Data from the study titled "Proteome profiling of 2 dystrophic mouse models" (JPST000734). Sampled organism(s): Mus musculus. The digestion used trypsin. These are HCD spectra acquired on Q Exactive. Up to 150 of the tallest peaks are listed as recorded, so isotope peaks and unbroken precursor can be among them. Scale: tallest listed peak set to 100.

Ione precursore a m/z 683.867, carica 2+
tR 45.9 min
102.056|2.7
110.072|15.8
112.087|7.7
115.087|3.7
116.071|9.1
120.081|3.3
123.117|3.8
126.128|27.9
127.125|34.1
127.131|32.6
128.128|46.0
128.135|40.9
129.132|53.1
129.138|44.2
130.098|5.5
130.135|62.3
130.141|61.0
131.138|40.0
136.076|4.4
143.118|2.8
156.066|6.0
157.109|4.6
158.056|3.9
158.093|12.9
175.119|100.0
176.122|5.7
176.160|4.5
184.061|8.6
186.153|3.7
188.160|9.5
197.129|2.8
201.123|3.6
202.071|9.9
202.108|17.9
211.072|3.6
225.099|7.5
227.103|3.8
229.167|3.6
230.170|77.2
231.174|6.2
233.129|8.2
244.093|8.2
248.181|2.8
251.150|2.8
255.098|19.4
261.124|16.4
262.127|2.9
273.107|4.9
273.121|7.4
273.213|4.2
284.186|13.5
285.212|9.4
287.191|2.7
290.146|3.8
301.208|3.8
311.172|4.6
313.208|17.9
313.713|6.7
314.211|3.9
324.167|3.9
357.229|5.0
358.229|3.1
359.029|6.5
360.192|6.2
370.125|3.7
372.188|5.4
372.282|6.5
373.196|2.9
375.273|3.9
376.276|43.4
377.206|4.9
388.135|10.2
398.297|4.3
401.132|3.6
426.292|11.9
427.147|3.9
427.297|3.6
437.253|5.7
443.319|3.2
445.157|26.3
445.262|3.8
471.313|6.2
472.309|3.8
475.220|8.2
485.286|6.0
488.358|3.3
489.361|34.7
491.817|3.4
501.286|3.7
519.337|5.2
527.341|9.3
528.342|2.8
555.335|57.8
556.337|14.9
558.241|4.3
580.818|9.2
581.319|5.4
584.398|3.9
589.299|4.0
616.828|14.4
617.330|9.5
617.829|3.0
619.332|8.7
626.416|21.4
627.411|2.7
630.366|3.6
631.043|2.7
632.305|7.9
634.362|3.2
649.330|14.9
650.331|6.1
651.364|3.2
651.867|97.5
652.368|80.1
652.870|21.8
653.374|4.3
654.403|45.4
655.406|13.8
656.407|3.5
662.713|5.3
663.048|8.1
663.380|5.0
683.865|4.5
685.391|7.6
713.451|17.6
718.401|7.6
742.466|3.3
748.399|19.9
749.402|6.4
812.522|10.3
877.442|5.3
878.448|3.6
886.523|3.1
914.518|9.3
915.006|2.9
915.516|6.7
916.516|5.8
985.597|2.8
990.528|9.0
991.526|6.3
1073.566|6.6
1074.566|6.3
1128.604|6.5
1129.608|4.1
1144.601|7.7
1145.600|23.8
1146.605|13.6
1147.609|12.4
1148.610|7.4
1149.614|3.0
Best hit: (tmt)-M(ox)LEVPYVDR
Chance of being right: 99%
Modifications: a TMT 6/10/11-plex tag on the N-terminus and oxidation on M1
Formula: C58[13C]4H100N13[15N]O18S
Calculated monoisotopic mass: 1365.7165 Da
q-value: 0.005
Taxon: Mus musculus
Precursor neutral mass: 1365.719 Da
Order not fixed by the main ion series: P5-V7
Fragment ions: imm. E (102.06), imm. R-NH3 (112.09), tag reporter (126.13), tag reporter (127.13), tag reporter (127.13), tag reporter (128.13), tag reporter (128.14), tag reporter (129.13), tag reporter (129.14), tag reporter (130.14), tag reporter (130.14), tag reporter (131.14), imm. Y (136.08), y1-H2O (157.11), y1-NH3 (158.09), y1 (175.12), y1+i (176.12), whole tag (230.17), whole tag+i (231.17), y2-NH3 (273.12), y2 (290.15), y3-NH3 (372.19), b1 (377.21), b2-CH4SO (426.29), b2-CH4SO+i (427.30), b3-CH4SO (555.34), b3-CH4SO+i (556.34), b3 (619.33), y5-NH3 (632.31), y5 (649.33), y5+i (650.33), precursor-CH4SO(2+) (651.87), precursor-CH4SO(2+)+i (652.37), precursor-CH4SO(2+)+2i (652.87), precursor-CH4SO(2+)+3i (653.37), b4-CH4SO (654.40), b4-CH4SO+i (655.41), b4-CH4SO+2i (656.41), precursor(2+) (683.87), b4 (718.40), y6 (748.40), y6+i (749.40), y7 (877.44), y7+i (878.45), b6-CH4SO (914.52), b6-CH4SO+i (915.52), b6-CH4SO+2i (916.52), y8 (990.53), y8+i (991.53)